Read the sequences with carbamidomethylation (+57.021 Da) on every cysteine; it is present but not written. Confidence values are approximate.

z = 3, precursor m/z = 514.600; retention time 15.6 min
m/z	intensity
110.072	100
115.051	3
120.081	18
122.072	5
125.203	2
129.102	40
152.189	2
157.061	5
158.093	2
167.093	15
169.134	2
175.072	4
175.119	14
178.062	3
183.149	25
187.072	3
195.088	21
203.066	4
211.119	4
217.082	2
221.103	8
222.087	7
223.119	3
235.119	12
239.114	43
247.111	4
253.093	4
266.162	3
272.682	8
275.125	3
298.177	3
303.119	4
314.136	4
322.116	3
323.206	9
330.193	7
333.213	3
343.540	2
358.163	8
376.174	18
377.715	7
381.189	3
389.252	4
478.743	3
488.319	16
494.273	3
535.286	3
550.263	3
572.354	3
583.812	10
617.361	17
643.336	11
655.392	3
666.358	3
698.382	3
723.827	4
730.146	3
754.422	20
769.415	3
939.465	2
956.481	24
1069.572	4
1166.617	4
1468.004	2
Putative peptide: THHPISDHEVTLR
Estimated confidence: 99%
Monoisotopic mass: 1540.7746 Da
Share of listed intensity explained: 60%
Bond coverage: 9 of 12
Annotation: 175.119 [y1] | 389.252 [y3] | 488.319 [y4] | 617.361 [y5] | 754.422 [y6] | 377.715 [y6 2+] | 956.481 [y8] | 478.743 [y8 2+] | 1069.572 [y9] | 535.286 [y9 2+] | 1166.617 [y10] | 583.812 [y10 2+] | 239.114 [b2] | 376.174 [b3] | 158.093 [y1-NH3] | 643.336 [y11-H2O 2+] | 221.103 [b2-H2O] | 358.163 [b3-H2O] | 211.119 [a2] | 175.072 [internal-SD-CO] | 203.066 [internal-SD] | 235.119 [internal-HP] | 253.093 [internal-DH] | 275.125 [internal-HH] | 298.177 [internal-PIS] | 550.263 [internal-PISDH] | 110.072 [imm(H)]

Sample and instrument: Sampled organism(s): Homo sapiens. Recorded for this sample: strain: EBV-transformed B-lymphoblastoid cell line; material: cells; medium: RPMI with 10% fetal calf serum; extract: HLA-DQ bound peptides, anti-DQ affinity purification and acid elution; method: nano-LC C18, Q Exactive data-dependent acquisition, positive mode. Frag. method: HCD.